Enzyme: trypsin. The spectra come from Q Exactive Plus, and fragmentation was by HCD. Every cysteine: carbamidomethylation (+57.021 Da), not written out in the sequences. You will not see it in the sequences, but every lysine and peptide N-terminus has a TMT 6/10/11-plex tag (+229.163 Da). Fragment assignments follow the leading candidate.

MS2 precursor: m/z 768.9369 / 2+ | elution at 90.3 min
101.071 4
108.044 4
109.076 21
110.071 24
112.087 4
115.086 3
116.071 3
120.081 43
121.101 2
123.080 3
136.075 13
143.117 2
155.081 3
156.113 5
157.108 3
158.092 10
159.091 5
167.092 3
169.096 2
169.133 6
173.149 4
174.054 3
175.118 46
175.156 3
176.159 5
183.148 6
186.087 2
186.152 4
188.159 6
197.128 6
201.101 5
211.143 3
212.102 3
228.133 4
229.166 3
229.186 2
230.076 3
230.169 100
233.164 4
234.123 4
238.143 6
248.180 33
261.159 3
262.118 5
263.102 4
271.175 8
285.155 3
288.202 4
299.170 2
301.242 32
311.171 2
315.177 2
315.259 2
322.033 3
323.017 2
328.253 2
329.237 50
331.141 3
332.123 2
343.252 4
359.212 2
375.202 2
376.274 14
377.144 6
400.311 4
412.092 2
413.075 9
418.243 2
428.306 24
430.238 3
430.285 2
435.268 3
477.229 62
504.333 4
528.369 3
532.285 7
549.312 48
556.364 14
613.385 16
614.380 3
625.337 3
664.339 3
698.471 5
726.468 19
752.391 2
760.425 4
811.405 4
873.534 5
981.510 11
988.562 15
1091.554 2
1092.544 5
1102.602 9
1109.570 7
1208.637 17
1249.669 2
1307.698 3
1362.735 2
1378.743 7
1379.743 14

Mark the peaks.
230.169 → intact tag
329.237 → b1
549.312 → y4
175.118 → y1
120.081 → imm. F
301.242 → a1
428.306 → b2
726.468 → b5
1208.637 → y10
613.385 → b4
988.562 → b7
556.364 → b3
981.510 → y8
158.092 → y1-NH3
1102.602 → b8
271.175 → y2-NH3
1109.570 → y9
532.285 → y4-NH3
377.144 → FDN internal
698.471 → a5
262.118 → NF internal
1092.544 → y9-NH3
873.534 → b6
233.164 → LF-CO internal
263.102 → FD internal
288.202 → y2
101.071 → imm. Q
228.133 → VQ internal
234.123 → NF-CO internal
811.405 → y6
400.311 → a2
112.087 → imm. R-NH3
760.425 → prec-NH3^2
435.268 → y3
664.339 → y5
285.155 → VQG internal
528.369 → a3
230.076 → DN internal
261.159 → LF internal
157.108 → y1-H2O
186.087 → QG internal
1249.669 → b9
418.243 → y3-NH3
1091.554 → y9-H2O
375.202 → NFL internal
299.170 → QGL internal

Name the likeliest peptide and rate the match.
VVQGLFDNFLR (confidence 99%)

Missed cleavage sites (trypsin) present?
No, none.

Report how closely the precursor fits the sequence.
With a calculated m/z of 768.9404, the error comes to -4.6 ppm.

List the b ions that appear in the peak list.
b1, b2, b3, b4, b5, b6, b7, b8 and b9.

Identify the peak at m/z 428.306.
Ion b2 is the peak at m/z 428.306: the first 2 residues (VV), charge 1+.